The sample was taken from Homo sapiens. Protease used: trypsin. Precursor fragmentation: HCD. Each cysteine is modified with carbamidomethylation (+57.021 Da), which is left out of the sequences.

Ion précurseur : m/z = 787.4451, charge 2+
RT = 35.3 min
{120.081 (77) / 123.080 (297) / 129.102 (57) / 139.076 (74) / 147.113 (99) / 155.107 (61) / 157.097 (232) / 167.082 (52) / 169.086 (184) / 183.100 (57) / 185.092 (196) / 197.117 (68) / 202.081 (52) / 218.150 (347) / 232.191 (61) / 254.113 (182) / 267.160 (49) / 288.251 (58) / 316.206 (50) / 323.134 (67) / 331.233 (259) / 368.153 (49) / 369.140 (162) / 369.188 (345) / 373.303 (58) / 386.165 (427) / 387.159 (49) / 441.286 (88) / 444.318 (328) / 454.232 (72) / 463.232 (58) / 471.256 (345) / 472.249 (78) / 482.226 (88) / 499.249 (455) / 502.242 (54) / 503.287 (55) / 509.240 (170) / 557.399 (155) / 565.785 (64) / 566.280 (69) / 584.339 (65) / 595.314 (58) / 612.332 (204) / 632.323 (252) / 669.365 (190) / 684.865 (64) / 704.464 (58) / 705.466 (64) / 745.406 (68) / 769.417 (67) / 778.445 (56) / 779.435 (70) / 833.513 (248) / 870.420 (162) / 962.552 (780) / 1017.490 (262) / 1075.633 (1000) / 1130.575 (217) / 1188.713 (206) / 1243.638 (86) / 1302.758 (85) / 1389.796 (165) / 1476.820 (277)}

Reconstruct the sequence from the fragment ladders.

At charge 2+, a precursor m/z of 787.4451 gives a neutral mass of 1572.876 Da.

y series, read from the C-terminus, starting from water plus a proton (19.018):
y1 147.113: +128.095 = K
y2 218.150: +71.037 = A
y3 331.233: +113.083 = L/I
y4 444.318: +113.085 = L/I
y5 557.399: +113.081 = L/I
y6 704.464: +147.065 = F
y7 833.513: +129.049 = possibly E
y8 962.552: +129.039 = E
y9 1075.633: +113.081 = L/I
y10 1188.713: +113.080 = L/I
y11 1302.758: +114.045 = N
y12 1389.796: +87.038 = S
y13 1476.820: +87.024 = S
Remainder from the last y ion to MH+: 97.06 = P

b series, read from the N-terminus, starting from a proton (1.007):
b2 185.092: +184.085 = a mass that would fit P + S
b4 386.165: +201.073 = a mass that would fit N + S
b5 499.249: +113.084 = L/I
b6 612.332: +113.083 = L/I
b8 870.420: +258.088 = possibly E + E
b9 1017.490: +147.070 = F
b10 1130.575: +113.085 = L/I

From these steps alone: PSSNLLE[gap 129.049]FLLLAK. Mass does not tell L from I, so L stands for either.

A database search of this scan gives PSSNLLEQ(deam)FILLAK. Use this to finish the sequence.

Q(deam) accounts for the 129.049 gap (calc. 129.043).
Its calculated mass is 1572.876 Da, and the precursor gives 1572.876.

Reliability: confident
Peak identities: 120.08 is imm F, 129.10 is y1-H2O, 147.11 is y1, 157.10 is a2, 167.08 is b2-H2O, 185.09 is b2, 202.08 is internal SN, 218.15 is y2, 254.11 is b3-H2O, 331.23 is y3, 368.15 is b4-H2O, 369.14 is b4-NH3, 386.17 is b4, 444.32 is y4, 471.26 is a5, 482.23 is b5-NH3, 499.25 is b5, 503.29 is internal Q(deam)FIL, 557.40 is y5, 584.34 is a6, 595.31 is b6-NH3, 612.33 is b6, 704.46 is y6, 778.45 is p-H2O^2, 833.51 is y7, 870.42 is b8, 962.55 is y8, 1017.49 is b9, 1075.63 is y9, 1130.58 is b10, 1188.71 is y10, 1243.64 is b11, 1302.76 is y11, 1389.80 is y12, 1476.82 is y13